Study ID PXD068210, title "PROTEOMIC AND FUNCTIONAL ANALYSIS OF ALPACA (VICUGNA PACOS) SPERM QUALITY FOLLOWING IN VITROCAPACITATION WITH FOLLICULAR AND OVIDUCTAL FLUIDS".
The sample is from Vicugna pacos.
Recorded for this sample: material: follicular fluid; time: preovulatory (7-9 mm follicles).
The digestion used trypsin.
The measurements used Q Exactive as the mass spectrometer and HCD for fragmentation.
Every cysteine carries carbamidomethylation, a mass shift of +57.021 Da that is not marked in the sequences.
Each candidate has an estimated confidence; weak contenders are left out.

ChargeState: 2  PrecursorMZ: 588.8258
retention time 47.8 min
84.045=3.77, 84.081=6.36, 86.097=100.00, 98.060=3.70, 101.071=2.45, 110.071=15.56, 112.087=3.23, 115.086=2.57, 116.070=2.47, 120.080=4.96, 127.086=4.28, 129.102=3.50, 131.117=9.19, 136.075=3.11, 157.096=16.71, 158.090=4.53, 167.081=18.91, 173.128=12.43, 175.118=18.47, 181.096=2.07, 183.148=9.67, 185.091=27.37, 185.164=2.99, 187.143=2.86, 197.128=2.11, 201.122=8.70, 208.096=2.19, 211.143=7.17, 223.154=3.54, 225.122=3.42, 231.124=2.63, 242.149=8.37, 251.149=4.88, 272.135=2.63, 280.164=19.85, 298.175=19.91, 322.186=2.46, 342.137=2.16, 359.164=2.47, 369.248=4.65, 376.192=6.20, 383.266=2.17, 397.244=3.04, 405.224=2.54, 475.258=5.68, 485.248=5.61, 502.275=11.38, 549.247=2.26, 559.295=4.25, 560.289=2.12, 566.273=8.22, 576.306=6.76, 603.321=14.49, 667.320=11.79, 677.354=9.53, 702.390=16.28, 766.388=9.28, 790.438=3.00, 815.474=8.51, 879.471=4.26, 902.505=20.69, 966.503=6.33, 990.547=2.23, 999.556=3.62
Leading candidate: IPSLVTPM(+15.99)FR
P(correct): 95%
Mods: oxidation on M8; Intensity explained: 72%
Labelled peaks: 86.10 = imm L/I, 112.09 = imm R-NH3, 120.08 = imm F, 157.10 = PS-CO internal, 158.09 = y1-NH3, 167.08 = PS-H2O internal, 173.13 = SL-CO internal, 175.12 = y1, 183.15 = a2, 185.09 = PS internal, 201.12 = SL internal, 211.14 = b2, 280.16 = b3-H2O, 298.18 = b3, 322.19 = y2, 397.24 = PSLV internal, 405.22 = y3-CH4SO, 502.28 = y4-CH4SO, 549.25 = y4-NH3, 566.27 = y4, 603.32 = y5-CH4SO, 667.32 = y5, 702.39 = y6-CH4SO, 766.39 = y6, 815.47 = y7-CH4SO, 879.47 = y7, 902.51 = y8-CH4SO, 966.50 = y8, 999.56 = y9-CH4SO